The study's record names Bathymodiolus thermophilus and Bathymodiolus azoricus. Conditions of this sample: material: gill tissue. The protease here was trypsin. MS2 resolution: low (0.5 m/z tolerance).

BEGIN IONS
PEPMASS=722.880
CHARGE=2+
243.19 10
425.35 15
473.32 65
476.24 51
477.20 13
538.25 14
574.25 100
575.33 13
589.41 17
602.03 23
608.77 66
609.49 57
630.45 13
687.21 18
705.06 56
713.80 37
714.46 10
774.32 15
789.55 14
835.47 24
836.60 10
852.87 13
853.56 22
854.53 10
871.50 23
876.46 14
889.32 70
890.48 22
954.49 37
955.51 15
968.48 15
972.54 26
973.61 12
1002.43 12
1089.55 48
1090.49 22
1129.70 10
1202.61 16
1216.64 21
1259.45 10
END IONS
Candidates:
#1 ELISIDSITPNDK (0.99)
Elemental formula: C62H105N15O24
Intensity explained: 58%
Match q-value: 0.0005
Labelled peaks: 243.19: b2; 425.35: b4-H2O; 473.32: y4; 538.25: b5-H2O; 574.25: y5; 575.33: y5 M+1; 602.03: y11^2+; 687.21: y6; 713.80: precursor-H2O^2+; 774.32: y7; 871.50: b8; 889.32: y8; 890.48: y8 M+1; 954.49: b9-H2O; 955.51: b9-H2O M+1; 972.54: b9; 973.61: b9 M+1; 1002.43: y9; 1089.55: y10; 1090.49: y10 M+1; 1202.61: y11